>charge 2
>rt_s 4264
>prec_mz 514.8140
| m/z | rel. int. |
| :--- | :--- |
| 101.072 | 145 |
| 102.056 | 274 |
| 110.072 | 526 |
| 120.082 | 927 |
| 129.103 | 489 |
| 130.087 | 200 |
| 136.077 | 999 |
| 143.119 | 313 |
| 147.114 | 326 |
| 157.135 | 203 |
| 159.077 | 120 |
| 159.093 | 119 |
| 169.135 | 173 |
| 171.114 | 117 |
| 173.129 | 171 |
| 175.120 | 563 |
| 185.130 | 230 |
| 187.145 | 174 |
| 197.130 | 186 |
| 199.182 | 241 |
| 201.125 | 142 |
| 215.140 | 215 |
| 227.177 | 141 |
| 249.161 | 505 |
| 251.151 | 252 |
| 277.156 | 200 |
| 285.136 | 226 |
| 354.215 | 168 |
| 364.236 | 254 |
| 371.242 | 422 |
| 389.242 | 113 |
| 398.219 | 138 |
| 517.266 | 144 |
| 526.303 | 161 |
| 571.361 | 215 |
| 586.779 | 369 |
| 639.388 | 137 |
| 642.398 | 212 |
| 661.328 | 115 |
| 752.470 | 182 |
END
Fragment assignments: [(136.077, "imm Y"), (110.072, "imm H"), (249.161, "a2"), (129.103, "y1-H2O"), (147.114, "y1"), (102.056, "imm E"), (364.236, "int. ILH"), (130.087, "y1-NH3"), (277.156, "b2"), (752.470, "y6"), (526.303, "y4"), (639.388, "y5"), (389.242, "y3")]
Assignment: LYILHLEK
Assignment confidence: 99%
Formula: C50H81N11O12 | Calculated mass: 1027.6066 Da | Bond coverage: 5 of 7 | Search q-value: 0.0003 | Source protein: Fgr44p (FGR44, Q5AND6) | Precursor neutral mass: 1027.613 Da | Stretches of unproven order: L1-Y2, L6-E7

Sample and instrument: Sample source (organism): Candida albicans. Experimental condition: material: isolated mitochondria; extract: FASP trypsin digest. Enzymatic digestion was performed using trypsin. Spectra were recorded on LTQ Orbitrap Elite using HCD fragmentation.